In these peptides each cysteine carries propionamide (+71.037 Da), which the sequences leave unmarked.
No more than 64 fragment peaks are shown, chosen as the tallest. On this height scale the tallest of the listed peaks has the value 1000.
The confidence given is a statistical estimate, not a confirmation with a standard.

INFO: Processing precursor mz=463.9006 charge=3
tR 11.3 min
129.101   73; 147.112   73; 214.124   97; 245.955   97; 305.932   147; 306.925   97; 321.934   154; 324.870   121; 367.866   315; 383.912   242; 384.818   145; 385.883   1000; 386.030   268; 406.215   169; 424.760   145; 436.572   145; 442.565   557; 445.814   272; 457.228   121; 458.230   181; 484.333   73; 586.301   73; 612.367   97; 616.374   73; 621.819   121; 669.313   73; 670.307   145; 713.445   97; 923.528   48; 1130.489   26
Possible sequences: {"M[Oxidation]ATM[Oxidation]GIHNEILK": 0.90}
PTMs: oxidation on M1 and oxidation on M4
Molecular formula: C58H100N16O19S2
Calculated monoisotopic mass: 1388.6792 Da
Error: +0.5 ppm
Explained intensity: 26%
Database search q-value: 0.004
Measured neutral mass: 1388.680 Da
Peak identities: y_1-H2O = 129.101, y_1 = 147.112, y_7-H2O²⁺ = 424.760, prec-CH4SO³⁺ = 442.565, prec-NH3³⁺ = 458.230, y_10²⁺ = 586.301, y_5 = 616.374, y_11²⁺ = 621.819, y_8 = 923.528, b_10 = 1130.489

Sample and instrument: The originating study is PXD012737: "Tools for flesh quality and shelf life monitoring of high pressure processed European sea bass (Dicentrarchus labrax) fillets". This one is from Dicentrarchus labrax. Experimental condition: run type: pooled QC. The protein sample was treated with trypsin for digestion. Data were collected on TripleTOF 5600.